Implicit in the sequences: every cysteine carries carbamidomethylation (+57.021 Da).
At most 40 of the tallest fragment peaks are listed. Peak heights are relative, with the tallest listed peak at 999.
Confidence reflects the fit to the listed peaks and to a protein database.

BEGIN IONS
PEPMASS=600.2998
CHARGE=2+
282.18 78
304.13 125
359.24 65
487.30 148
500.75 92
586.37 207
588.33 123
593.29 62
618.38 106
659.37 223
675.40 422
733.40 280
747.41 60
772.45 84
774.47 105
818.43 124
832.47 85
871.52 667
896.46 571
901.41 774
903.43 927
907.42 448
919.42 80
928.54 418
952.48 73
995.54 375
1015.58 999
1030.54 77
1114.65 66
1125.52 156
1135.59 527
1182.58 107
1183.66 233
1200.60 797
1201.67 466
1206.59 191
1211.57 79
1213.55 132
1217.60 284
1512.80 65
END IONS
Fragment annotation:
- b3, 304.13
- y3, 359.24
- y4, 487.30
- y5, 586.37
- y6, 733.40
- y7-64, 832.47
- y7, 896.46
- y8, 995.54
Interpretation: GM(ox)VYM(ox)VQALR
Conf.: very strong, 99%
Close rivals: none in contention
Mods: oxidation on M2 and oxidation on M5
Theoretical neutral mass: 1198.5839 Da
Bonds covered: 6 of 9
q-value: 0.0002
Taxon: Mus musculus
Measured neutral mass: 1198.585 Da

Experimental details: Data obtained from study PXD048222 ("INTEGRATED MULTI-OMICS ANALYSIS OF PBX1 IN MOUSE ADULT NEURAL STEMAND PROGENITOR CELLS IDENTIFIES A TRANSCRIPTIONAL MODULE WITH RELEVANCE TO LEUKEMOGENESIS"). The sample material stems from Mus musculus. The protease here was trypsin. MS/MS acquired on timsTOF Pro 2. The software merged each recognised isotope cluster into one peak at charge 1.